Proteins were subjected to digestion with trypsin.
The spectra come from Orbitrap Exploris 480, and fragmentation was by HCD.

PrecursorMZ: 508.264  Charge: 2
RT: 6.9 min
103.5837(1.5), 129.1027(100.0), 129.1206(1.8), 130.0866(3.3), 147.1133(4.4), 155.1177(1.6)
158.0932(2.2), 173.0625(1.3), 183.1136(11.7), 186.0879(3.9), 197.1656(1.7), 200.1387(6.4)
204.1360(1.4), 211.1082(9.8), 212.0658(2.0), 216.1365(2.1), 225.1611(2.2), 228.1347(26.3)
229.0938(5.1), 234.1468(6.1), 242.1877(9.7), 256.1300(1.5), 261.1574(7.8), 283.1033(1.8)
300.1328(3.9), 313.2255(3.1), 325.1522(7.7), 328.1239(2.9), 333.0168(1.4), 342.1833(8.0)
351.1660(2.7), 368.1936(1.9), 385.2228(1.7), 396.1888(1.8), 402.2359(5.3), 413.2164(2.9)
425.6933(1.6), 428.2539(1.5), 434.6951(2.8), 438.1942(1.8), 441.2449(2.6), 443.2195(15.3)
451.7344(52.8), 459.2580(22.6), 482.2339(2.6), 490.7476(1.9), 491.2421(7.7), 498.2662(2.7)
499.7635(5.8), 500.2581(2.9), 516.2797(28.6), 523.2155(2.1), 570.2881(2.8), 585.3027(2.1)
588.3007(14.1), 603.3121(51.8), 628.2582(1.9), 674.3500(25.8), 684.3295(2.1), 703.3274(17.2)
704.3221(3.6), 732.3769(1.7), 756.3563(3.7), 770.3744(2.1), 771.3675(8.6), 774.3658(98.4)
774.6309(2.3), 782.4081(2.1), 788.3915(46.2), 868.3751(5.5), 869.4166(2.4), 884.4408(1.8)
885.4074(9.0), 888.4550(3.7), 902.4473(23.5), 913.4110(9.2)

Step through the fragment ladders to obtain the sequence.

The neutral mass calculated from the precursor m/z 508.264 and charge 2+ is 1014.513 Da.

y ions: C-terminus first, starting mass water plus a proton (19.018):
y1 147.1133: +128.0955 = K
y2 204.1360: +57.0227 = G
y3 261.1574: +57.0214 = G
y5 459.2580: +198.1006 = a gap (could be P + T, in either order)
y6 516.2797: +57.0217 = G
y7 603.3121: +87.0324 = S
y8 674.3500: +71.0379 = A
y9 788.3915: +114.0415 = N
Final y -> MH+: 227.13 = a gap (could be A + R, or L/I + N, or Q + V, in either order)

Start at 1.007 (a proton) and follow the b series from the N-terminus:
b2 228.1347: +227.1274 = a gap (could be A + R, or L/I + N, or Q + V, in either order)
b3 342.1833: +114.0486 = N
b4 413.2164: +71.0331 = A
b(n) 869.4166: +456.2002 = an unassigned stretch
Step from the final b ion to the whole peptide (MH+ - H2O): 128.09 = K

Partial sequence: (227.1274 Da)NASG(198.1006 Da)GGK.

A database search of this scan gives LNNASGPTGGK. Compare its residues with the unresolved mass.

Gap 227.1274 -> LN (227.127)
Gap 198.1006 -> PT (198.100)
Whole peptide: calculated 1014.509 Da, measured 1014.513.

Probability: 99%
Peak identities:
129.10: y1-18
130.09: y1-17
147.11: y1
158.09: internal-NA-28
186.09: internal-NA
200.14: a2
204.14: y2
211.11: b2-17
228.13: b2
229.09: internal-NN
256.13: internal-GPT
261.16: y3
300.13: internal-NNA
325.15: b3-17
342.18: b3
385.22: a4
396.19: b4-17
413.22: b4
441.24: y5-18
459.26: y5
482.23: b5-18
498.27: y6-18
516.28: y6
585.30: y7-18
603.31: y7
674.35: y8
771.37: y9-17
788.39: y9
869.42: b10
885.41: y10-17
Looks chimeric with: IKADEGPASK/2 at m/z 508.28, with y2 234.15, b2 242.19, b3 313.23, y4 402.24, b4 428.25, y6 588.30, y7 703.33, y8 774.37, b8 782.41